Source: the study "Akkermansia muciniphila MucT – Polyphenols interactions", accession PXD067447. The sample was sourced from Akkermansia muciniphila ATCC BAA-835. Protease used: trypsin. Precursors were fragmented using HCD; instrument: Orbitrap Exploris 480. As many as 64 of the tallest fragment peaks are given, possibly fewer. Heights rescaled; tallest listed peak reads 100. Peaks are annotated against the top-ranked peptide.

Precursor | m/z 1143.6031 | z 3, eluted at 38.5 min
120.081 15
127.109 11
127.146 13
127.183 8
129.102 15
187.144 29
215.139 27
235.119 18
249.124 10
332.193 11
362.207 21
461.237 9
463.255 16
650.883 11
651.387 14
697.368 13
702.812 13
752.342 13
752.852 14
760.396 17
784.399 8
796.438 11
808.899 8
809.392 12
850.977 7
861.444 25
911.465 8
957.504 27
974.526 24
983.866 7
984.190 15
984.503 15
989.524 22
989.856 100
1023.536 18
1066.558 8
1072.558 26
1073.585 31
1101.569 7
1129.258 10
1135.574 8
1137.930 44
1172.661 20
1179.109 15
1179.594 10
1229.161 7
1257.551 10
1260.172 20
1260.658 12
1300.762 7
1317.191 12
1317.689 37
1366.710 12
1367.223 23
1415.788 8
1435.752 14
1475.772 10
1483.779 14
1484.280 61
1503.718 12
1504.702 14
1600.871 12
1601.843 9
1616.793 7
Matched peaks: imm. F 120.081; y1-H2O 129.102; a2 187.144; b2 215.139; internal PH 235.119; internal FT 249.124; y3 332.193; b3 362.207; y4 461.237; b4 463.255; y12²⁺ 650.883; y12²⁺ iso1 651.387; b6 697.368; b12²⁺ 702.812; b13²⁺ 752.342; y7 760.396; b7 796.438; b14²⁺ 808.899; y8 861.444; b8 911.465; y9-NH3 957.504; y9 974.526; y10 1073.585; prec-NH3³⁺ 1137.930; y11 1172.661; b11 1257.551; y12 1300.762; y24²⁺ 1317.191; y24²⁺ iso1 1317.689; y25²⁺ 1366.710; y25²⁺ iso1 1367.223; y13 1415.788; b27-H2O²⁺ 1475.772; y27²⁺ 1483.779; y15 1600.871; b14 1616.793
Possible identities:
1. TIFTPHVDC[+71.0371]GDFVIIVNADKVVLTGNKENAK, probability 70%